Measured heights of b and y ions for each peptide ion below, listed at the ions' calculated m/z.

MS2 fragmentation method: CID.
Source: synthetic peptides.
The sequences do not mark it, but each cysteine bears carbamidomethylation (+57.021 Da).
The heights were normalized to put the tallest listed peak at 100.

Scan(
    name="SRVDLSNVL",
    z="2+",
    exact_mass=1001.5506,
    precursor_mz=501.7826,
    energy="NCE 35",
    peakList=[(231.170, 2, "y2"), (244.140, 1, "b2"), (286.164, 1, "b5²⁺"), (329.680, 1, "b6²⁺"), (343.209, 1, "b3"), (345.213, 1, "y3"), (386.701, 8, "b7²⁺"), (432.245, 2, "y4"), (436.235, 100, "b8²⁺"), (458.236, 1, "b4"), (458.267, 1, "y8²⁺"), (545.329, 1, "y5"), (571.320, 4, "b5"), (658.352, 2, "b6"), (660.356, 1, "y6"), (759.425, 1, "y7"), (772.395, 14, "b7"), (871.463, 13, "b8")]
)

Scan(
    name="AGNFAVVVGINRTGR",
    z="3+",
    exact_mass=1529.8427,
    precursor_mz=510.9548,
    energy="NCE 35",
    peakList=[(175.119, 1, "y1"), (232.140, 1, "y2"), (243.109, 7, "b3"), (245.148, 1, "y4²⁺"), (302.170, 1, "y5²⁺"), (333.188, 2, "y3"), (358.712, 4, "y6²⁺"), (387.222, 19, "y7²⁺"), (390.177, 17, "b4"), (436.757, 21, "y8²⁺"), (461.214, 11, "b5"), (486.291, 69, "y9²⁺"), (489.289, 1, "y4"), (535.825, 69, "y10²⁺"), (560.283, 5, "b6"), (571.344, 100, "y11²⁺"), (599.838, 1, "b12²⁺"), (603.332, 1, "y5"), (644.878, 41, "y12²⁺"), (659.351, 2, "b7"), (678.873, 1, "b14²⁺"), (701.899, 23, "y13²⁺"), (716.416, 1, "y6"), (730.410, 19, "y14²⁺"), (758.420, 2, "b8"), (773.438, 1, "y7"), (815.441, 2, "b9"), (872.506, 1, "y8"), (928.525, 1, "b10"), (1042.568, 1, "b11")]
)

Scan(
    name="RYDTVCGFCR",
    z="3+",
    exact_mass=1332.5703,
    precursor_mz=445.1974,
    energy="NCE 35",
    peakList=[(168.078, 1, "y2²⁺"), (175.119, 3, "y1"), (218.103, 1, "b3²⁺"), (241.613, 2, "y3²⁺"), (268.627, 4, "b4²⁺"), (270.123, 6, "y4²⁺"), (318.161, 27, "b5²⁺"), (320.172, 1, "b2"), (335.150, 4, "y2"), (350.139, 100, "y5²⁺"), (398.176, 36, "b6²⁺"), (399.673, 5, "y6²⁺"), (426.687, 6, "b7²⁺"), (435.199, 1, "b3"), (450.197, 1, "y7²⁺"), (482.218, 7, "y3"), (500.221, 4, "b8²⁺"), (536.246, 23, "b4"), (539.240, 38, "y4"), (580.237, 3, "b9²⁺"), (589.242, 2, "y9²⁺"), (635.315, 47, "b5"), (699.270, 54, "y5"), (795.345, 3, "b6"), (798.339, 1, "y6"), (852.367, 1, "b7"), (1014.413, 1, "y8")]
)

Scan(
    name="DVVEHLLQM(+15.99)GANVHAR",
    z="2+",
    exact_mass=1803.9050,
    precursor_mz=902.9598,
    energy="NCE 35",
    peakList=[(314.171, 1, "b3"), (383.215, 6, "y3"), (436.214, 1, "y8²⁺"), (443.214, 1, "b4"), (467.753, 1, "b8²⁺"), (482.283, 5, "y4"), (500.243, 1, "y9²⁺"), (541.271, 2, "b9²⁺"), (580.273, 7, "b5"), (596.326, 8, "y5"), (605.300, 1, "b11²⁺"), (613.327, 2, "y11²⁺"), (662.322, 1, "b12²⁺"), (667.363, 4, "y6"), (681.857, 7, "y12²⁺"), (693.357, 11, "b6"), (711.856, 2, "b13²⁺"), (724.385, 10, "y7"), (746.378, 4, "y13²⁺"), (780.385, 4, "b14²⁺"), (806.441, 11, "b7"), (815.904, 4, "b15²⁺"), (845.446, 6, "y15²⁺"), (871.420, 100, "y8"), (934.499, 3, "b8"), (999.479, 10, "y9"), (1081.535, 4, "b9"), (1112.563, 13, "y10"), (1138.556, 1, "b10"), (1209.593, 4, "b11"), (1225.647, 8, "y11"), (1323.636, 2, "b12"), (1362.706, 4, "y12"), (1422.705, 4, "b13"), (1491.749, 1, "y13"), (1559.763, 3, "b14"), (1590.817, 1, "y14"), (1630.801, 8, "b15")]
)

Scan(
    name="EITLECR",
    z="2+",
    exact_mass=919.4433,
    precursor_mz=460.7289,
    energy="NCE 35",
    peakList=[(175.119, 12, "y1"), (243.134, 18, "b2"), (289.142, 2, "y4²⁺"), (335.150, 100, "y2"), (339.666, 81, "y5²⁺"), (344.182, 10, "b3"), (396.208, 1, "y6²⁺"), (464.192, 6, "y3"), (577.276, 36, "y4"), (586.308, 3, "b5"), (678.324, 57, "y5"), (746.339, 1, "b6")]
)

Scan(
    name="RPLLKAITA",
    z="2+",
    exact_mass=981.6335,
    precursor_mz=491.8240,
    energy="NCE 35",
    peakList=[(191.103, 50, "y2"), (252.163, 1, "y5²⁺"), (254.161, 8, "b2"), (304.187, 10, "y3"), (308.705, 1, "y6²⁺"), (340.234, 17, "b6²⁺"), (365.247, 1, "y7²⁺"), (367.245, 10, "b3"), (375.224, 7, "y4"), (396.776, 71, "b7²⁺"), (447.300, 65, "b8²⁺"), (480.329, 60, "b4"), (503.319, 5, "y5"), (608.424, 76, "b5"), (616.403, 2, "y6"), (679.461, 41, "b6"), (729.487, 1, "y7"), (792.545, 100, "b7"), (826.540, 15, "y8"), (893.593, 1, "b8")]
)

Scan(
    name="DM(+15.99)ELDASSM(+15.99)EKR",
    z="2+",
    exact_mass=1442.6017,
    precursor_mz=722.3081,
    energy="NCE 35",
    peakList=[(263.070, 14, "b2"), (303.214, 13, "y2"), (377.182, 1, "y6²⁺"), (392.112, 21, "b3"), (412.700, 2, "y7²⁺"), (432.257, 5, "y3"), (470.214, 3, "y8²⁺"), (505.196, 14, "b4"), (526.756, 11, "y9²⁺"), (579.292, 5, "y4"), (591.277, 16, "y10²⁺"), (620.223, 25, "b5"), (635.252, 3, "b11²⁺"), (664.795, 100, "y11²⁺"), (666.324, 20, "y5"), (753.356, 26, "y6"), (778.292, 3, "b7"), (824.393, 68, "y7"), (865.324, 1, "b8"), (939.420, 43, "y8"), (1012.360, 1, "b9"), (1052.504, 16, "y9"), (1141.402, 6, "b10"), (1181.547, 7, "y10"), (1269.497, 3, "b11")]
)

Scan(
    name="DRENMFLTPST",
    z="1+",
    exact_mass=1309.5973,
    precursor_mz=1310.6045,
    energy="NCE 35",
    peakList=[(401.178, 1, "b3"), (405.198, 1, "y4"), (515.221, 1, "b4"), (518.282, 1, "y5"), (646.261, 1, "b5"), (665.350, 1, "y6"), (793.330, 2, "b6"), (796.391, 1, "y7"), (906.414, 4, "b7"), (910.434, 1, "y8"), (1007.461, 6, "b8"), (1039.476, 1, "y9"), (1104.514, 1, "b9"), (1191.546, 11, "b10"), (1195.578, 100, "y10")]
)

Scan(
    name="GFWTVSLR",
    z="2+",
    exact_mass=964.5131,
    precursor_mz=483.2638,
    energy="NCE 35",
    peakList=[(175.119, 2, "y1"), (205.097, 7, "b2"), (288.179, 7, "y5²⁺"), (288.203, 7, "y2"), (375.235, 32, "y3"), (381.219, 39, "y6²⁺"), (391.176, 13, "b3"), (454.753, 1, "y7²⁺"), (474.303, 100, "y4"), (492.224, 8, "b4"), (575.351, 30, "y5"), (591.293, 15, "b5"), (678.325, 4, "b6"), (761.430, 29, "y6"), (791.409, 2, "b7"), (908.499, 1, "y7")]
)